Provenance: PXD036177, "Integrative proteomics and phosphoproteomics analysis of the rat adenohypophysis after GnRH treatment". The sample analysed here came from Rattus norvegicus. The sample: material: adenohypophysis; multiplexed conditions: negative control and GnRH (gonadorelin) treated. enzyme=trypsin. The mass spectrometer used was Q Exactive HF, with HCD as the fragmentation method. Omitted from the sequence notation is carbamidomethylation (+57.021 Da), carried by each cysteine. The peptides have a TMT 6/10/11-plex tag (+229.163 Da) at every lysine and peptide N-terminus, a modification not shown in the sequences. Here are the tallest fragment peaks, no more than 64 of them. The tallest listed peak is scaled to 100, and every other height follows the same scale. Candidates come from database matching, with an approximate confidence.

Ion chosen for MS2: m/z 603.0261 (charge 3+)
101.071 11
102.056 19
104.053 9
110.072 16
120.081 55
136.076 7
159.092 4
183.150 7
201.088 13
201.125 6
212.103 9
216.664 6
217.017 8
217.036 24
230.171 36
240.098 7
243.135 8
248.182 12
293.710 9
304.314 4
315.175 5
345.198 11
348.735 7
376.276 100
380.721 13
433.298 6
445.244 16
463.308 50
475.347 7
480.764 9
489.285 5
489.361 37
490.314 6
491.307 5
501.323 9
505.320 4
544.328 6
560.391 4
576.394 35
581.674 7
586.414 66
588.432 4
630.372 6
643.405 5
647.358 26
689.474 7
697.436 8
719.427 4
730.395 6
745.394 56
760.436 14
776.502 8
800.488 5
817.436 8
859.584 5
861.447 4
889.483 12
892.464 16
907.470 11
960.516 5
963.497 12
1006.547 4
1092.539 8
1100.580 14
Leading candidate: TTSQLEAASLLSK
Chance of being right: 0.99
Formula: C73[13C]8H141N17[15N]2O26 | Calculated mass: 1806.0504 Da | Matched intensity: 37% | Backbone bonds with an ion: 9 of 12 | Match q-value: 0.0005 | Neutral mass: 1806.056 Da
Annotation: 101.07 is Q immonium, 102.06 is E immonium, 230.17 is cleaved tag, 376.28 is y1, 463.31 is y2, 491.31 is a3, 576.39 is y3, 647.36 is b4, 689.47 is y4, 760.44 is b5, 776.50 is y5, 889.48 is b6, 960.52 is b7, 1100.58 is b9-H2O